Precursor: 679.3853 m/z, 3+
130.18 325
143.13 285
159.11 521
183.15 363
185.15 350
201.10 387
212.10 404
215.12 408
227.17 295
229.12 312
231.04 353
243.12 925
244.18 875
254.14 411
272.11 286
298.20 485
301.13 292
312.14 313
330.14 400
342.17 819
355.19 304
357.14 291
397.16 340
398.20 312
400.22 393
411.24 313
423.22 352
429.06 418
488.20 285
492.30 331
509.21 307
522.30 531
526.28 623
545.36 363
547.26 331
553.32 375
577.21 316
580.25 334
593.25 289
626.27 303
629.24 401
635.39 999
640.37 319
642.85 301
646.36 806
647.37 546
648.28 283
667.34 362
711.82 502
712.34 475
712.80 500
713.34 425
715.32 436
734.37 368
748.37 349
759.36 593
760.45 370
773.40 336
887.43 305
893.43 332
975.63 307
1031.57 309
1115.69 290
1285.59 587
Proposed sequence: LEVISPLPNWQITTSLPK (0.98)
Calculated mass: 2035.1354 Da | Precursor error: -0.6 ppm | Share of listed intensity explained: 28% | Bond coverage: 10 of 17 | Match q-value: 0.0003 | Taxon: Trichodesmium erythraeum | Neutral mass: 2035.134 Da
Interpreted peaks: y2 = 244.18, y3 = 357.14, y5 = 545.36, y6 = 646.36, y7 = 759.36, y8 = 887.43, y11(2+) = 642.85, y13(2+) = 748.37, b2 = 243.12, b3 = 342.17, b5(2+) = 272.11, y2-NH3 = 227.17, a2 = 215.12, W immonium = 159.11, y7 iso1 = 760.45

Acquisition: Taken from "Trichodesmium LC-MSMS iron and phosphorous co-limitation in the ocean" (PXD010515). Organism: Trichodesmium erythraeum IMS101. Experimental condition: strain: IMS101. The protease used was trypsin. The mass spectrometer used for acquisition was Orbitrap Fusion. Fragments were measured at unit resolution, so match them within 0.5 m/z.